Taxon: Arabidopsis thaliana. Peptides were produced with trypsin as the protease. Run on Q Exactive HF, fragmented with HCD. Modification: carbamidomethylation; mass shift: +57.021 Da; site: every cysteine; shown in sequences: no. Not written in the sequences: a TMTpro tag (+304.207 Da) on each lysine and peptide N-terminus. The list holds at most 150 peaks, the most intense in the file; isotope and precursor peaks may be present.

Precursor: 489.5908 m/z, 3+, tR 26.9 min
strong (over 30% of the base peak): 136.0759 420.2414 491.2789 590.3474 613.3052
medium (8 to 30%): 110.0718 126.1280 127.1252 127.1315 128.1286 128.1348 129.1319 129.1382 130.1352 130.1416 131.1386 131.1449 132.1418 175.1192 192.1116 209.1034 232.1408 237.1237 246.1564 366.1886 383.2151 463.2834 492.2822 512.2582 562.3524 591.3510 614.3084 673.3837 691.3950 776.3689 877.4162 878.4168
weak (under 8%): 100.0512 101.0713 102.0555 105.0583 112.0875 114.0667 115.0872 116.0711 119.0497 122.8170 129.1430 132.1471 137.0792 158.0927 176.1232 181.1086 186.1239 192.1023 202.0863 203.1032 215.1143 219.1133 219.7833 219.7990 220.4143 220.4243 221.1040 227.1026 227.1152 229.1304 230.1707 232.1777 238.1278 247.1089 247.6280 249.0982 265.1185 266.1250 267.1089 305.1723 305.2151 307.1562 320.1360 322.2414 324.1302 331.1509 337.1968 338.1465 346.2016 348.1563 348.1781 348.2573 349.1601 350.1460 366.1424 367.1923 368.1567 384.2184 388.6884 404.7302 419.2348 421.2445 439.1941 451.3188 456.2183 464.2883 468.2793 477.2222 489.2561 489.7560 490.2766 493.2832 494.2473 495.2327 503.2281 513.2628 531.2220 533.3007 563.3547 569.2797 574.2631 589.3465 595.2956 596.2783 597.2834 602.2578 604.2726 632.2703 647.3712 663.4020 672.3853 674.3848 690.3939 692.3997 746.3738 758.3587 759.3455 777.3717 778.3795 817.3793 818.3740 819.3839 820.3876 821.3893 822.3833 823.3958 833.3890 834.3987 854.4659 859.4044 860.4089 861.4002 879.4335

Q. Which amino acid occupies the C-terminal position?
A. Arginine, R.

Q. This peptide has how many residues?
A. It contains 10 residues.

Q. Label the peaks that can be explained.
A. 175.12 = y1 +R; 246.16 = y2 +A; 383.22 = y3 +H; 192.11 = y3++; 512.26 = y4 +E; 613.31 = y5 +T; 307.16 = y5++; 776.37 = y6 +Y; 388.69 = y6++; 877.42 = y7 +T; 420.24 = b1 +D; 491.28 = b2 +A; 590.35 = b3 +V; 691.40 = b4 +T; 854.47 = b5 +Y; 158.09 = y1-NH3; 229.13 = y2-NH3; 366.19 = y3-NH3; 494.25 = y4-H2O; 495.23 = y4-NH3; 247.63 = y4-H2O++; 595.30 = y5-H2O; 596.28 = y5-NH3; 758.36 = y6-H2O; 759.35 = y6-NH3; 859.40 = y7-H2O; 673.38 = b4-H2O; 463.28 = a2; 562.35 = a3; 663.40 = a4; 181.11 = HA-CO internal; 209.10 = HA internal; 237.12 = TY-CO internal; 247.11 = TY-H2O internal; 249.10 = EH-H2O internal; 265.12 = TY internal; 267.11 = EH internal; 320.14 = EHA-H2O internal; 338.15 = EHA internal; 350.15 = TEH-H2O internal; 368.16 = TEH internal; 439.19 = TEHA internal; 531.22 = YTEH internal; 102.06 = imm(E); 110.07 = imm(H); 112.09 = imm(R-NH3); 136.08 = imm(Y); 305.22 = intact tag; 126.13 = reporter ion; 127.13 = reporter ion; 127.13 = reporter ion; 128.13 = reporter ion; 128.13 = reporter ion; 129.13 = reporter ion; 129.14 = reporter ion; 129.14 = reporter ion; 130.14 = reporter ion; 130.14 = reporter ion; 131.14 = reporter ion; 131.14 = reporter ion; 132.14 = reporter ion; 132.15 = reporter ion; 137.08 = imm(Y) isotope; 176.12 = y1 isotope; 238.13 = TY-CO internal isotope; 266.13 = TY internal isotope; 367.19 = y3-NH3 isotope; 384.22 = y3 isotope; 421.24 = b1 isotope; 464.29 = a2 isotope; 492.28 = b2 isotope; 493.28 = b2 2nd isotope; 513.26 = y4 isotope; 563.35 = a3 isotope; 591.35 = b3 isotope; 597.28 = y5-NH3 isotope; 614.31 = y5 isotope; 674.38 = b4-H2O isotope; 692.40 = b4 isotope; 777.37 = y6 isotope; 778.38 = y6 2nd isotope; 860.41 = y7-H2O isotope; 878.42 = y7 isotope

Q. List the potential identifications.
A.
1. DAVTYTEHAR [99%]

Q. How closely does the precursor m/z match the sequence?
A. Calc. m/z 489.5901, error +1.3 ppm.

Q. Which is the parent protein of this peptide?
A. Histone H4 (At1g07660, P59259), residues 69 to 78 (not unique: other genes encoding it, 1).

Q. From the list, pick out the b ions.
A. b1, b2, b3, b4 and b5.

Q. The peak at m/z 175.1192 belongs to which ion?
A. Peak at m/z 175.1192, assigned y1: the last residue (R), charge 1+.